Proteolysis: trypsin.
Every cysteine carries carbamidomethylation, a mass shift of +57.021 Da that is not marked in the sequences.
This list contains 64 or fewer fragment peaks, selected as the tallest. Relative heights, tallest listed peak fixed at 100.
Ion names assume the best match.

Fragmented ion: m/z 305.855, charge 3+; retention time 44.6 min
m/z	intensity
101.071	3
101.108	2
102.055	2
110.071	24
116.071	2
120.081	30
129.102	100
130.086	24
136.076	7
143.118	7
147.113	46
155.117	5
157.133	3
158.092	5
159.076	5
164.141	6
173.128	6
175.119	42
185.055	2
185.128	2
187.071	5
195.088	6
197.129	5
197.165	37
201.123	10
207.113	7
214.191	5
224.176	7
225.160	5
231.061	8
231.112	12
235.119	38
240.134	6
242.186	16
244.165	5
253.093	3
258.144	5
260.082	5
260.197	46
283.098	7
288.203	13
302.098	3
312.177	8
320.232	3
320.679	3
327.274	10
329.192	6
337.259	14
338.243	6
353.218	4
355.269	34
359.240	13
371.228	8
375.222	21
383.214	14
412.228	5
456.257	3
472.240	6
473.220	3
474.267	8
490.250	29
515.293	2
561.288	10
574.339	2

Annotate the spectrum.
147.11 is y1 +K, 260.20 is y2 +L, 375.22 is y3 +D, 490.25 is y4 +N(deam), 561.29 is y5 +A, 242.19 is b2 +KI, 355.27 is b3 +L, 129.10 is y1-H2O, 130.09 is y1-NH3, 472.24 is y4-H2O, 473.22 is y4-NH3, 224.18 is b2-H2O, 225.16 is b2-NH3, 337.26 is b3-H2O, 338.24 is b3-NH3, 101.11 is a1, 214.19 is a2, 327.27 is a3, 302.10 is internal AN(deam)D

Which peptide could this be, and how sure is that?
KILAN(deam)DLK
Estimated confidence: 99%
Lower-ranked matches: none found

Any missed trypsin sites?
1 left uncut: after K1.

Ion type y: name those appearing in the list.
y1, y2, y3, y4 and y5.